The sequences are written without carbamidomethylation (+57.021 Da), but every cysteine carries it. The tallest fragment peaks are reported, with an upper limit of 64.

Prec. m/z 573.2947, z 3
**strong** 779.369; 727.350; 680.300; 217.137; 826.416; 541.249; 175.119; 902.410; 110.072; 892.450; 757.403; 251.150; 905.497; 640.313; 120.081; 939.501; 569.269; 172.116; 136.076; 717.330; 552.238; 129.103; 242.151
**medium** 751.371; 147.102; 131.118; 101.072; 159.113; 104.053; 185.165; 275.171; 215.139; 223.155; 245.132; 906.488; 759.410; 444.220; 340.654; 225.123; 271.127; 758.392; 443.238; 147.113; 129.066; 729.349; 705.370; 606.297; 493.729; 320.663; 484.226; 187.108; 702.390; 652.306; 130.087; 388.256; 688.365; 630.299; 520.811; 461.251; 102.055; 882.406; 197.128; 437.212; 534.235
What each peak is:
m/z 175.12: y1 +R
m/z 484.23: y4 +GHD
m/z 541.25: y5 +G
m/z 271.13: y5(2+)
m/z 640.31: y6 +V
m/z 320.66: y6(2+)
m/z 727.35: y7 +S
m/z 826.42: y8 +V
m/z 939.50: y9 +I
m/z 251.15: b2 +HL
m/z 437.21: b4 +AD
m/z 552.24: b5 +D
m/z 680.30: b6 +Q
m/z 340.65: b6(2+)
m/z 779.37: b7 +V
m/z 892.45: b8 +I
m/z 461.25: y9-H2O(2+)
m/z 534.24: b5-H2O
m/z 223.16: a2
m/z 652.31: a6
m/z 751.37: a7
m/z 159.11: internal-VS-CO
m/z 187.11: internal-VS
m/z 101.07: imm(Q)
m/z 110.07: imm(H)
Sequences that fit:
#1 HLADDQVIVSVGGHDR (near certain)
PTMs: none
Calculated monoisotopic mass: 1716.8543 Da
Precursor mass error: +4.6 ppm
Bond coverage: 11 of 15
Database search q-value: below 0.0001
Protein: EML-like second beta-propeller domain-containing protein (CHLRE_06g303400v5, A0A2K3DR49)
Observed mass: 1716.862 Da
Probable co-eluting peptide: MIGQSWGPDR, 2+, precursor 573.77. Ions: b2 245.13, y4 444.22, y5 630.30, y6 717.33, y8 902.41

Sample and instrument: The sample analysed here came from Chlamydomonas reinhardtii. Sample details: strain: 21gr (CC-1690, mt+); genotype: wild type; material: cilia. Cleaved with trypsin. Fragmentation: HCD; instrument: Q Exactive HF.